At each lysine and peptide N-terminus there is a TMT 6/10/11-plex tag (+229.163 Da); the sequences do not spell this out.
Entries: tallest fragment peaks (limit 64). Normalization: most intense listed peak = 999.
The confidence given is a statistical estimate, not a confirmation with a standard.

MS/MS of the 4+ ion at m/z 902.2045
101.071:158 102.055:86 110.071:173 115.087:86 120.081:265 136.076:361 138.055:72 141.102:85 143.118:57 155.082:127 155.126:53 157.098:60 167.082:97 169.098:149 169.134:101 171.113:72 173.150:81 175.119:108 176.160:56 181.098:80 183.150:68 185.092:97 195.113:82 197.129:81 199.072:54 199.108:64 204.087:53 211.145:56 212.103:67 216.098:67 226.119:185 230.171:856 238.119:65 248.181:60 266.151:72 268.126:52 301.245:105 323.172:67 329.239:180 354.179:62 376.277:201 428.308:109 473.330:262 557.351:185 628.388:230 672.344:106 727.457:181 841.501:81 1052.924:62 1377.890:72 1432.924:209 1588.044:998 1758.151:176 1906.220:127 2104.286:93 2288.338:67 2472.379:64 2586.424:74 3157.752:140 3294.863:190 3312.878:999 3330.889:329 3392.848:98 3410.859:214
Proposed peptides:
1. VVEAVNS(+79.97)DS(+79.97)DS(+79.97)EFGIPKKTTTPK, 80%
2. something unlisted, 20%
Matched peaks: [(102.055, "imm. E"), (120.081, "imm. F"), (230.171, "tag ion"), (301.245, "a1+"), (329.239, "b1+"), (376.277, "y1+"), (428.308, "b2+"), (473.330, "y2+"), (557.351, "b3+"), (628.388, "b4+"), (727.457, "b5+"), (841.501, "b6+"), (1588.044, "y8+"), (1758.151, "y10+")]

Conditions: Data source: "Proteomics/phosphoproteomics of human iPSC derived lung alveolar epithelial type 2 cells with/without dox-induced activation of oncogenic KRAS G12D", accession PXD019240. Derived from Homo sapiens. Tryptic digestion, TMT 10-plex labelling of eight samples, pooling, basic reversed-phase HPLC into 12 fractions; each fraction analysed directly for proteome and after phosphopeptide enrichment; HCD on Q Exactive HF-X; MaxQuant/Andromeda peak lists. Experimental condition: strain: iPSC line with NKX2-1 GFP and SFTPC tdTomato reporters; material: iPSC-derived alveolar epithelial type 2 cells; genotype: doxycycline-inducible KRAS G12D in AAVS1; extract: phosphopeptide enrichment; tmt mix: doxycycline vs vehicle. Protein digestion was performed with trypsin. Acquisition was done on Q Exactive HF-X. Fragment m/z values are singly charged equivalents where a charge could be assigned, and as recorded otherwise.